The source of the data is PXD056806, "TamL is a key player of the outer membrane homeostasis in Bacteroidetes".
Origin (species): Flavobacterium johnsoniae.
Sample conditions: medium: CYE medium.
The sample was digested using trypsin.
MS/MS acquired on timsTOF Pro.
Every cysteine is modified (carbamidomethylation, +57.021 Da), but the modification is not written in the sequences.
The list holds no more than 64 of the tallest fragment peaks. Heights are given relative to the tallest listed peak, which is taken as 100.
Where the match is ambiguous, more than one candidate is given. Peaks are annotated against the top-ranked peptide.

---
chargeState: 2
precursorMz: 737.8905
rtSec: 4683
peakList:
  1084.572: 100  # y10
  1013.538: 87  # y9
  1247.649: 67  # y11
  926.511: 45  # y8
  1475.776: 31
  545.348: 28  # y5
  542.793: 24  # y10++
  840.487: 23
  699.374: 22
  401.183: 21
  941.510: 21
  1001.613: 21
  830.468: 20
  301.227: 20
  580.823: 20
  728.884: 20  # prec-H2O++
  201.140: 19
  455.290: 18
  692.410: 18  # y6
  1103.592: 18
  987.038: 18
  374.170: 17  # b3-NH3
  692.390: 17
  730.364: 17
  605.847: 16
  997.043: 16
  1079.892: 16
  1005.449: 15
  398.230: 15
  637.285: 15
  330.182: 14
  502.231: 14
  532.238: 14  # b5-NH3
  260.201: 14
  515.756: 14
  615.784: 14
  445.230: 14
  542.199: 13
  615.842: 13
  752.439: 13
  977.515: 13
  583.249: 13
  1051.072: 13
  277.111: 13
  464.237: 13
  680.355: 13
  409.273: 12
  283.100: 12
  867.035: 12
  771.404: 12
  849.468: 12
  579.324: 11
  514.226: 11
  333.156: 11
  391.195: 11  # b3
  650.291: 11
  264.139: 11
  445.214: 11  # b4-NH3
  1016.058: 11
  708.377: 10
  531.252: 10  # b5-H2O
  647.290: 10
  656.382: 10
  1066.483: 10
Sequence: QVYASSFFSGLLR, 99%
Molecular formula: C69H103N17O19 | Mass error: +3.3 ppm | Cleavages seen: 6 of 12 | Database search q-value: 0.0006 | Stretches of unproven order: Q1-V2, S6-F7, S9-R13